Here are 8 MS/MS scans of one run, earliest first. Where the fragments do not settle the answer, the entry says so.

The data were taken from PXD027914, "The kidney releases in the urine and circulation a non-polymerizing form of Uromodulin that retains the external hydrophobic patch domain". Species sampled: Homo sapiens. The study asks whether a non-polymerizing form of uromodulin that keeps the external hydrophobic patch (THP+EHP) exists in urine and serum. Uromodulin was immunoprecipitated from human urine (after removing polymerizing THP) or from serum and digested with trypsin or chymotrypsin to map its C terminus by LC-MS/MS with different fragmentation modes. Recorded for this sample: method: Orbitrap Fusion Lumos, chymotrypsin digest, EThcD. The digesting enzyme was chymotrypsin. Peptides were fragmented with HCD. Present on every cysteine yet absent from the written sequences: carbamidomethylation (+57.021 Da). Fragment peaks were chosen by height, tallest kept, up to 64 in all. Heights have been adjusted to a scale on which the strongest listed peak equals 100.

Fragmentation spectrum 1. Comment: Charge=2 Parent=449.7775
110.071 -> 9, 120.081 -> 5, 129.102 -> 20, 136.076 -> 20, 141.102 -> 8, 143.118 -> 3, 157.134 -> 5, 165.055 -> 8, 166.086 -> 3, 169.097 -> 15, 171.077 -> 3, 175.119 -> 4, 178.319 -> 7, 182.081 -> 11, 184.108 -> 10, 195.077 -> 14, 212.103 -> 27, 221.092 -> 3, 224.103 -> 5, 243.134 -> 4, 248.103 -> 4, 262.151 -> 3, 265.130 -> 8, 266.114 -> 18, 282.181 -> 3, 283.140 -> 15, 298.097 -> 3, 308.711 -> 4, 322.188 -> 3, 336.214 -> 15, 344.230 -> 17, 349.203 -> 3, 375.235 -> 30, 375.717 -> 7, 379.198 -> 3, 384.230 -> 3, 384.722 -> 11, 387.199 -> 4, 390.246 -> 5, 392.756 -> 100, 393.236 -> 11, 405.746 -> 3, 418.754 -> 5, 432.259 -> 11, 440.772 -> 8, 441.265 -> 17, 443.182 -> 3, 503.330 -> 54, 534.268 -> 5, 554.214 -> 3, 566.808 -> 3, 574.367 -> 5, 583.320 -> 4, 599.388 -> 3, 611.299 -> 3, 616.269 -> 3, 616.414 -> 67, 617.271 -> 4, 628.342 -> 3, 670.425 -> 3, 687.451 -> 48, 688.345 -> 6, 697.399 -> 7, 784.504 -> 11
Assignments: 262.151 -> y2 | 375.235 -> y3 | 503.330 -> y4 | 574.367 -> y5 | 687.451 -> y6 | 344.230 -> y6^2+ | 784.504 -> y7 | 392.756 -> y7^2+ | 212.103 -> b2 | 670.425 -> y6-NH3 | 195.077 -> b2-NH3 | 379.198 -> b4-NH3 | 184.108 -> a2 | 440.772 -> precursor-H2O^2+ | 441.265 -> precursor-NH3^2+ | 282.181 -> int PIA
Call: NPIAKIRS (90%)
Mods: none | Molecular formula: C39H71N13O11 | Explained intensity: 48% | Backbone bonds with an ion: 6 of 7 | Measured neutral mass: 897.540 Da

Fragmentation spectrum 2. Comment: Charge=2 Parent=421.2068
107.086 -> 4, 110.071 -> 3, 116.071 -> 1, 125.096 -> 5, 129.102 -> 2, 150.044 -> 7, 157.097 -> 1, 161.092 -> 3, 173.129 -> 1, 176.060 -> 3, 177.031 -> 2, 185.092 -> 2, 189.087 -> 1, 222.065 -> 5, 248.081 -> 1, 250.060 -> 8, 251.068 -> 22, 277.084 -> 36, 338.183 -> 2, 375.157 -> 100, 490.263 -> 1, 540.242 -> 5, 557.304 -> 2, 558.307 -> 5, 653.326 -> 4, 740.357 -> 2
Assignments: 338.183 -> y2 | 540.242 -> y4 | 653.326 -> y5 | 740.357 -> y6 | 189.087 -> b2 | 161.092 -> a2
Call: TSLSDRY (90%)
Mods: none | Molecular formula: C35H56N10O14 | Explained intensity: 7% | Backbone bonds with an ion: 4 of 6 | Measured neutral mass: 840.399 Da

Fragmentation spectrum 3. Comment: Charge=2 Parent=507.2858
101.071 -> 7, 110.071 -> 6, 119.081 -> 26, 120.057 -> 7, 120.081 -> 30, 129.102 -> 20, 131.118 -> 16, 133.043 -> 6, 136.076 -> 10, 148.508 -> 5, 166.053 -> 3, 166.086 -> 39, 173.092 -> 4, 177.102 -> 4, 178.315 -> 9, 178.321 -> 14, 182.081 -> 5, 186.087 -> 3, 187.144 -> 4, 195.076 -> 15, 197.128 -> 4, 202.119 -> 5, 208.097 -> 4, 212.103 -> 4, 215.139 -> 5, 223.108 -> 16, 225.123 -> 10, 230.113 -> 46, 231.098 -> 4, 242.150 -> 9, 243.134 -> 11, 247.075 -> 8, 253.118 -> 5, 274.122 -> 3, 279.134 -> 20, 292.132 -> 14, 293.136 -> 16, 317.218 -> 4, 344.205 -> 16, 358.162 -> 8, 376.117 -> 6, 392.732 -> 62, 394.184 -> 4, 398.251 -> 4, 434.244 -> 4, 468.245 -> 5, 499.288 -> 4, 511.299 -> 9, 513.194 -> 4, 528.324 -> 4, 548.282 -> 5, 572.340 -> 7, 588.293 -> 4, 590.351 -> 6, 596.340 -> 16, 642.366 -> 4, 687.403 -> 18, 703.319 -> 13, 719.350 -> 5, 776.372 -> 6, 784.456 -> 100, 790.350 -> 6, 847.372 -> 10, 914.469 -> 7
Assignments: 317.218 -> y3 | 590.351 -> y6 | 687.403 -> y7 | 344.205 -> y7^2+ | 784.456 -> y8 | 392.732 -> y8^2+ | 230.113 -> b2 | 572.340 -> y6-H2O | 212.103 -> b2-H2O | 202.119 -> a2 | 468.245 -> int PPSVS | 499.288 -> int PSVSK | 596.340 -> int PPSVSK | 101.071 -> imm Q
Call: TQPPSVSKGL (90%)
Mods: none | Molecular formula: C44H76N12O15 | Explained intensity: 40% | Backbone bonds with an ion: 4 of 9 | From protein: Immunoglobulin lambda variable 10-54 (IGLV10-54, A0A075B6I4) | Measured neutral mass: 1012.557 Da

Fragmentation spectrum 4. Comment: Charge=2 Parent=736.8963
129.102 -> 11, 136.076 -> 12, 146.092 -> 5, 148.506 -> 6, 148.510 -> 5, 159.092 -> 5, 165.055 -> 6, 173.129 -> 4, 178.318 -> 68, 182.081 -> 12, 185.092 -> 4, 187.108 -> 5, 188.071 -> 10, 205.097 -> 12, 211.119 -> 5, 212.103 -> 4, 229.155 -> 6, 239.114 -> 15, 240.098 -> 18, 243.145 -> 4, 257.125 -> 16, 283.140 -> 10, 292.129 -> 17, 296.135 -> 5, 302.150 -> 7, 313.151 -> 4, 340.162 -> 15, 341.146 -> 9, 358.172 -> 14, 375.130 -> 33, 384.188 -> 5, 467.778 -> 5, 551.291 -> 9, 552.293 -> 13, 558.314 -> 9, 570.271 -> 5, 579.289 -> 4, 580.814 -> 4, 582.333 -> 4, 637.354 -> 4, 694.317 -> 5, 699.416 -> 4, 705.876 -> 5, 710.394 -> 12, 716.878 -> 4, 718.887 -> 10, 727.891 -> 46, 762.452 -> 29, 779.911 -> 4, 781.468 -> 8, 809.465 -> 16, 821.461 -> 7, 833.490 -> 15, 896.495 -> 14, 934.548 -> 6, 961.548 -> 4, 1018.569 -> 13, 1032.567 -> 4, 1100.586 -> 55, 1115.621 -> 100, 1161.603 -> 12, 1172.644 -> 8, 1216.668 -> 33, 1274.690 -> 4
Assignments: 182.081 -> y1 | 762.452 -> y6 | 833.490 -> y7 | 961.548 -> y8 | 1018.569 -> y9 | 1115.621 -> y10 | 558.314 -> y10^2+ | 1216.668 -> y11 | 257.125 -> b2 | 358.172 -> b3 | 239.114 -> b2-H2O | 240.098 -> b2-NH3 | 340.162 -> b3-H2O | 341.146 -> b3-NH3 | 694.317 -> b7-NH3 | 1161.603 -> b11-NH3 | 580.814 -> b11-H2O^2+ | 1274.690 -> b12-NH3 | 637.354 -> b12-H2O^2+ | 727.891 -> precursor-H2O^2+ | 283.140 -> int PGQ | 384.188 -> int QTPG | 136.076 -> imm Y
Call: QQTPGQAPRTLIY (99%)
Mods: none | Molecular formula: C65H105N19O20 | Explained intensity: 49% | Backbone bonds with an ion: 7 of 12 | From protein: Immunoglobulin lambda variable 8-61 (IGLV8-61, A0A075B6I0) | Measured neutral mass: 1471.778 Da

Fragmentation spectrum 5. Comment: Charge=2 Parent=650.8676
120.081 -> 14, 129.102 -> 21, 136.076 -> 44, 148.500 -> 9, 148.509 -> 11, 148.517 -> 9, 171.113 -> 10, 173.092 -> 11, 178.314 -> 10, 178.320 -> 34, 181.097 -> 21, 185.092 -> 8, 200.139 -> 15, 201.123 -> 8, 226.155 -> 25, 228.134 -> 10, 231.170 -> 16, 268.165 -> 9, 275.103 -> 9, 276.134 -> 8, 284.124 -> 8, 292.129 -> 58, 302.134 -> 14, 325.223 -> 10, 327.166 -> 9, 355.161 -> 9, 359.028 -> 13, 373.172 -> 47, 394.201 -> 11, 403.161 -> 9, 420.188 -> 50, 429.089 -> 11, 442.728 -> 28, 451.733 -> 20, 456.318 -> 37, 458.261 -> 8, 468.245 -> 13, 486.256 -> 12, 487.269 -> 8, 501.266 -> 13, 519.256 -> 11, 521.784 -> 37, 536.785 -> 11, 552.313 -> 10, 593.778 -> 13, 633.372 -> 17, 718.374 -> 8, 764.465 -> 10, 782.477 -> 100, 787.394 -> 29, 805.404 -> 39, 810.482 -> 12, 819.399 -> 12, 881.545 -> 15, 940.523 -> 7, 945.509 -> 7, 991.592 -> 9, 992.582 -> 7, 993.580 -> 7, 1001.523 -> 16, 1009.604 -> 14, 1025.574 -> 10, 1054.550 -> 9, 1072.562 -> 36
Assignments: no ion series assigned
Call: no confident match
Measured neutral mass: 1299.721 Da

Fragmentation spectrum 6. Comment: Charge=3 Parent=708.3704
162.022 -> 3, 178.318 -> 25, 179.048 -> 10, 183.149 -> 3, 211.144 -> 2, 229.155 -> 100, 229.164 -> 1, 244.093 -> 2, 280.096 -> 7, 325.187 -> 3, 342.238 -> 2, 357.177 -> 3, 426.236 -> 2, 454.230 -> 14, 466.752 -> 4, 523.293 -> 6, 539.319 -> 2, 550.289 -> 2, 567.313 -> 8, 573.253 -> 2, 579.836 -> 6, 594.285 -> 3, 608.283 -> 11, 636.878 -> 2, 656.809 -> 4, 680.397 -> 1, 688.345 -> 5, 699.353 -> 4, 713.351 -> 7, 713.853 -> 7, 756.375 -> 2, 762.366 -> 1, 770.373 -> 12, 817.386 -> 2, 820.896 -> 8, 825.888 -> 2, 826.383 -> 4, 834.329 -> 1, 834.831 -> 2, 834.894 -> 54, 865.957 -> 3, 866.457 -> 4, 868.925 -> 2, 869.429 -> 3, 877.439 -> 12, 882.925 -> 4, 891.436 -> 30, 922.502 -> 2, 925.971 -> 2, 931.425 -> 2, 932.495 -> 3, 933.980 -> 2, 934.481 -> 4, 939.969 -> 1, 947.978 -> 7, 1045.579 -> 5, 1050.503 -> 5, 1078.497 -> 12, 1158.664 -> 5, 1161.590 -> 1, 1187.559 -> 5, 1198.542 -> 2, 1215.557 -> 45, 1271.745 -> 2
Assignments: 229.155 -> y2 | 342.238 -> y3 | 688.345 -> b6 | 817.386 -> b7 | 931.425 -> b8 | 1078.497 -> b9 | 1215.557 -> b10 | 608.283 -> b10^2+ | 656.809 -> b11^2+ | 713.351 -> b12^2+ | 770.373 -> b13^2+ | 834.894 -> b14^2+ | 891.436 -> b15^2+ | 947.978 -> b16^2+ | 211.144 -> y2-H2O | 680.397 -> y6-H2O | 1198.542 -> b10-NH3 | 825.888 -> b14-H2O^2+ | 826.383 -> b14-NH3^2+ | 882.925 -> b15-NH3^2+ | 1050.503 -> a9 | 1187.559 -> a10 | 244.093 -> int EN | 325.187 -> int PLN | 357.177 -> int LNE | 454.230 -> int PLNE | 567.313 -> int PLNEL | 713.853 -> b12^2+ iso1
Call: RVVSMDENFHPLNELIPL (99%)
Mods: none | Molecular formula: C95H151N25O28S | Explained intensity: 71% | Backbone bonds with an ion: 11 of 17 | From protein: Alpha-2-macroglobulin (A2M, P01023) | Measured neutral mass: 2122.089 Da

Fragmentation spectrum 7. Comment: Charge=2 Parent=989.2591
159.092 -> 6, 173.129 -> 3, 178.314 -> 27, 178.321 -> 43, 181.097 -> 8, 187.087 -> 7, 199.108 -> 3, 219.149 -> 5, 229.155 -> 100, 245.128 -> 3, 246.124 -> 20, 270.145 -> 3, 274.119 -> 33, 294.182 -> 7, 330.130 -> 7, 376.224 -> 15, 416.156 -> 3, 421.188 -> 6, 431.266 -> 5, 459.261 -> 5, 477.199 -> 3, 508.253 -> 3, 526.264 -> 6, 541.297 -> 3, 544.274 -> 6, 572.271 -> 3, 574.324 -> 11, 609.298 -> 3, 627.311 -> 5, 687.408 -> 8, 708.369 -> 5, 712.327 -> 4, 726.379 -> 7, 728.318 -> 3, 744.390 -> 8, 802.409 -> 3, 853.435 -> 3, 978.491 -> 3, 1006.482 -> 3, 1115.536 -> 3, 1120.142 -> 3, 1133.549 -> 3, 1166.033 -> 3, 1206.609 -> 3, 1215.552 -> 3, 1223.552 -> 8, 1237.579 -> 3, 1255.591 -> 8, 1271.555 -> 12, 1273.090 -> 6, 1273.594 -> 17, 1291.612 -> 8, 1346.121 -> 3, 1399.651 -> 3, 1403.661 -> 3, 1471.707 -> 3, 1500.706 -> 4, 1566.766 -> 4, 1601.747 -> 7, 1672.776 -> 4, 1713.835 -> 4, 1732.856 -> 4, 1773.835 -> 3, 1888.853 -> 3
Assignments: no ion series assigned
Call: unassigned
Measured neutral mass: 1976.504 Da

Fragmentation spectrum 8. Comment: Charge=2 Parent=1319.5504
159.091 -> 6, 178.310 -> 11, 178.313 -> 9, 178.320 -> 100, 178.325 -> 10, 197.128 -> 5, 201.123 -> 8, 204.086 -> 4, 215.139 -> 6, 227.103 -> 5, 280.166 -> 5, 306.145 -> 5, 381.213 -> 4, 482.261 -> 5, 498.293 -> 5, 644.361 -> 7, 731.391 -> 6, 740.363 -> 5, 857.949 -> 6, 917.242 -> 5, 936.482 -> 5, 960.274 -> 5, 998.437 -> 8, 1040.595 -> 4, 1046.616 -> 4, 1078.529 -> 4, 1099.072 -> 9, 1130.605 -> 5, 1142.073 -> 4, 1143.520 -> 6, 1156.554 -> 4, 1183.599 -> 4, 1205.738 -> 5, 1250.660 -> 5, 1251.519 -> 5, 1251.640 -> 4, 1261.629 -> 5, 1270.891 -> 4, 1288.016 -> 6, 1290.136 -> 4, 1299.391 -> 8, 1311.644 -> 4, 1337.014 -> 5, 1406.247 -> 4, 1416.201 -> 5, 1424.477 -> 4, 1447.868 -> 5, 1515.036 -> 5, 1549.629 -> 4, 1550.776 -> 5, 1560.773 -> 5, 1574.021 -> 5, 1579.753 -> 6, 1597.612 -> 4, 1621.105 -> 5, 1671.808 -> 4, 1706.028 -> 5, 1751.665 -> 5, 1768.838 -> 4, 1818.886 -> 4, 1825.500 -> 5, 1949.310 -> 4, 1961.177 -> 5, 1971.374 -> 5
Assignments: no ion series assigned
Call: not identified
Measured neutral mass: 2637.086 Da